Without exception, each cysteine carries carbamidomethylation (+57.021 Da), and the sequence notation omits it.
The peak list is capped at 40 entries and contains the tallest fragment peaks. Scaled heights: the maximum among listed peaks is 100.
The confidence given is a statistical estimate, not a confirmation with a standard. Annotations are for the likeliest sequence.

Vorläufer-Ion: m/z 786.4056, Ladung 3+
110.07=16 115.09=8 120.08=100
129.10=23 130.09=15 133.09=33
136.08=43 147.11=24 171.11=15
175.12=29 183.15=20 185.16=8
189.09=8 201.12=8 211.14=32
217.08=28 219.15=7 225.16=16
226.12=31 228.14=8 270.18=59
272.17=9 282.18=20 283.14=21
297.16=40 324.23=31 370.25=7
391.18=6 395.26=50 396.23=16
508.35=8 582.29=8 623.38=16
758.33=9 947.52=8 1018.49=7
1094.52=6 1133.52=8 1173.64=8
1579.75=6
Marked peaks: 147.11 y1+ +K, 391.18 y3+ +ED, 758.33 y6+ +ETH, 1018.49 y8+ +FI, 1133.52 y9+ +D, 1579.75 y13+, 171.11 b2+ +LG, 270.18 b3+ +V, 129.10 y1-H2O+, 130.09 y1-NH3+, 947.52 b10-NH3+, 297.16 int(PQA), 396.23 int(PQAV), 582.29 int(PQAVAD), 110.07 H immonium, 120.08 F immonium
Rank 1: LGVIPQAVADIFDFIETHEDK
Match probability: 90%
Formula: C108H165N25O34; Precursor error: -0.0 ppm; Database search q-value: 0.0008; Order taken from the database: L1-G2, I4-V8, A9-F12, F14-I15, E16-H18, E19-D20

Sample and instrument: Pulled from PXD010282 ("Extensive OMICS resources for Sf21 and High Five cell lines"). Organisms in this study: Spodoptera frugiperda and Trichoplusia ni. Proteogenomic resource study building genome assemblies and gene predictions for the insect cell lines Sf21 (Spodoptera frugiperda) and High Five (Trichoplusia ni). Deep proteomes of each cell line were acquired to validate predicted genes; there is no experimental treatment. The sample: strain: Sf21; material: cells; extract: tryptic peptides, high pH reversed-phase prefractionated; method: MaxQuant Andromeda peak list, HCD FTMS. Enzyme: trypsin. Charge deconvolution was applied to those fragments whose charge was readable.